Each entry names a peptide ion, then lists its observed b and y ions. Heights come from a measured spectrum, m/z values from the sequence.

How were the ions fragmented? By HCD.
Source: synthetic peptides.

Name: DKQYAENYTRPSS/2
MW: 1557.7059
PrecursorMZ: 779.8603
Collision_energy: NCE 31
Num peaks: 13
244.129 373 b2
372.188 480 b3
446.236 786 y4
535.251 160 b4
547.283 280 y5
606.288 133 b5
710.347 240 y6
722.347 253 y12++
824.390 426 y7
953.432 453 y8
1024.469 826 y9
1187.533 999 y10
1315.591 400 y11

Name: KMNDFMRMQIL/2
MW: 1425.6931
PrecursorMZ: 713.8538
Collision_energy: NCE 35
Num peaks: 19
132.102 113 y1
245.186 97 y2
260.143 145 b2
373.245 32 y3
374.186 81 b3
462.215 48 b7++
489.213 161 b4
527.735 97 b8++
591.764 596 b9++
636.281 32 b5
648.307 113 b10++
660.386 177 y5
767.321 48 b6
791.427 193 y6
938.495 709 y7
1053.522 306 y8
1167.565 999 y9
1182.522 145 b9
1298.605 693 y10

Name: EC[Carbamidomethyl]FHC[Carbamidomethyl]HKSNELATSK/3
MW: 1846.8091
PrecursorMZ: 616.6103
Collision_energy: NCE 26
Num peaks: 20
147.113 403 y1
234.145 274 y2
290.081 354 b2
335.193 145 y3
406.230 177 y4
489.267 532 y9++
500.200 354 b7++
519.314 290 y5
557.796 338 y10++
637.812 564 y11++
665.259 193 b10++
706.341 564 y12++
721.801 113 b11++
757.319 145 b12++
762.399 210 y7
779.875 999 y13++
807.843 129 b13++
849.431 741 y8
851.359 290 b14++
871.297 210 b6

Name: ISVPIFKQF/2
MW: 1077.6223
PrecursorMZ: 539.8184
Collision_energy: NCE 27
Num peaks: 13
166.086 40 y1
201.123 180 b2
294.145 30 y2
300.192 20 b3
390.226 500 y6++
422.240 70 y3
439.760 140 y7++
569.308 130 y4
682.392 50 y5
779.445 999 y6
878.513 70 y7
913.551 20 b8
965.545 70 y8

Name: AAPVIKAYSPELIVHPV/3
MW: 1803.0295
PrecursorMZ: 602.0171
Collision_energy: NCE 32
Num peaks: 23
118.086 50 y1
143.081 200 b2
215.139 999 y2
240.134 60 b3
282.679 30 y5++
339.203 50 b4
352.198 320 y3
451.266 240 y4
452.269 629 y8++
495.785 30 y9++
564.350 360 y5
676.882 140 y12++
677.434 420 y6
733.424 160 y13++
782.958 60 y14++
806.477 140 y7
831.485 130 y15++
901.514 50 b9
903.530 230 y8
990.562 90 y9
1153.625 70 y10
1224.662 100 y11
1352.757 30 y12

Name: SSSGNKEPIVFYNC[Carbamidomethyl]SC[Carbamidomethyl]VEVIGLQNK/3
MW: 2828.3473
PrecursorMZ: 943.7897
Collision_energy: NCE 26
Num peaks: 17
261.156 250 y2
389.214 166 y3
502.298 83 y4
559.320 999 y5
672.404 416 y6
690.305 250 b7
771.472 166 y7
792.362 166 b14++
900.515 500 y8
999.511 500 b10
1079.483 83 b19++
1146.579 250 b11
1159.614 333 y10
1246.646 333 y11
1309.642 83 b12
1406.677 166 y12
1520.720 166 y13

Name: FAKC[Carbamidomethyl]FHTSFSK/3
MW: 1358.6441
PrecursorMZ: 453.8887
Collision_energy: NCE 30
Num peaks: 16
147.113 839 y1
219.113 380 b2
234.145 649 y2
381.213 70 y3
396.187 200 b6++
468.245 340 y4
490.226 160 b8++
507.238 539 b4
563.761 50 b9++
569.293 629 y5
571.277 999 y9++
606.795 779 y10++
654.307 50 b5
706.352 390 y6
853.420 300 y7
1013.451 569 y8

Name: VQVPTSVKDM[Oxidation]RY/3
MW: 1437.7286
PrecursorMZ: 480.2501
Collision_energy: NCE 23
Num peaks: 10
228.134 380 b2
327.203 90 b3
485.218 40 y3
508.247 20 y8++
556.774 759 y9++
600.245 10 y4
606.308 999 y10++
670.337 190 y11++
728.340 20 y5
1112.541 20 y9

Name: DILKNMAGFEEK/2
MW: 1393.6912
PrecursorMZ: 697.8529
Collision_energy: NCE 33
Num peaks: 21
147.113 406 y1
229.118 958 b2
276.155 333 y2
342.202 114 b3
405.198 198 y3
470.297 42 b4
527.255 385 y9++
552.266 125 y4
583.797 343 y10++
609.288 437 y5
640.339 73 y11++
680.325 468 y6
715.381 62 b6
786.418 42 b7
811.365 364 y7
843.439 73 b8
925.408 999 y8
990.508 73 b9
1053.503 531 y9
1119.550 52 b10
1166.587 239 y10

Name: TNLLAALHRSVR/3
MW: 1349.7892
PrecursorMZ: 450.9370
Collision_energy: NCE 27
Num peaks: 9
175.119 30 y1
216.098 310 b2
329.182 80 b3
384.235 20 y6++
419.754 120 y7++
455.272 999 y8++
511.815 849 y9++
568.357 959 y10++
625.378 180 y11++

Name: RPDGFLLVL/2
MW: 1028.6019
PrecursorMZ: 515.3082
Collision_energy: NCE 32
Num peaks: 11
132.102 110 y1
231.170 150 y2
254.161 20 b2
343.685 30 b6++
369.188 60 b3
400.227 60 b7++
449.761 10 b8++
573.278 130 b5
686.362 569 b6
799.446 999 b7
898.515 170 b8

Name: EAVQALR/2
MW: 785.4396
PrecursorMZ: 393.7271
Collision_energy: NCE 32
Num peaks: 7
175.119 799 y1
201.087 190 b2
288.203 150 y2
359.240 699 y3
487.299 999 y4
586.367 440 y5
657.404 130 y6